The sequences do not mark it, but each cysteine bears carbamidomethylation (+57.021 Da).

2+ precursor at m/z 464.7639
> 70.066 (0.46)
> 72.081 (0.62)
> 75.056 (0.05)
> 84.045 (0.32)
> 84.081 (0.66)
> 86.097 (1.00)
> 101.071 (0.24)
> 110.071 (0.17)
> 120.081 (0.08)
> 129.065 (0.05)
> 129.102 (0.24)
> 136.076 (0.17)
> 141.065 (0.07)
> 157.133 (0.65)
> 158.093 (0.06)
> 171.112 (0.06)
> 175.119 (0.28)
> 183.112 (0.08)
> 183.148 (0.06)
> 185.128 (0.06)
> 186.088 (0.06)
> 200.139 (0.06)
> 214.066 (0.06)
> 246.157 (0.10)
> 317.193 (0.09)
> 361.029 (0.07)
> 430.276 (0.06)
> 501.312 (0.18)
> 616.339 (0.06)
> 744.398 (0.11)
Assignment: AIQDALAAR
Conf.: 0.99
Theoretical neutral mass: 927.5138 Da | Error: -0.6 ppm | Share of listed intensity explained: 51% | Cleavages seen: 7 of 8 | Measured neutral mass: 927.513 Da | Order not shown by the fragments: A1-I2
Fragment matches:
84.045: Q-NH3 immonium
86.097: L/I immonium
101.071: Q immonium
157.133: a2
158.093: y1-NH3
175.119: y1
185.128: b2
246.157: y2
317.193: y3
430.276: y4
501.312: y5
616.339: y6
744.398: y7

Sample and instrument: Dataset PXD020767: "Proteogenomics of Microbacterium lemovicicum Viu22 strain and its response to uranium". Species: Microbacterium sp. LEw-1055. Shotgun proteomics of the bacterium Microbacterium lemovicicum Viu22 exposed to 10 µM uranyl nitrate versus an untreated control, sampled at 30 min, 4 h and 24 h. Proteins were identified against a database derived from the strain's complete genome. Recorded for this sample: strain: Viu22. Proteolysis was carried out with trypsin. For these measurements the instrument was Q Exactive HF.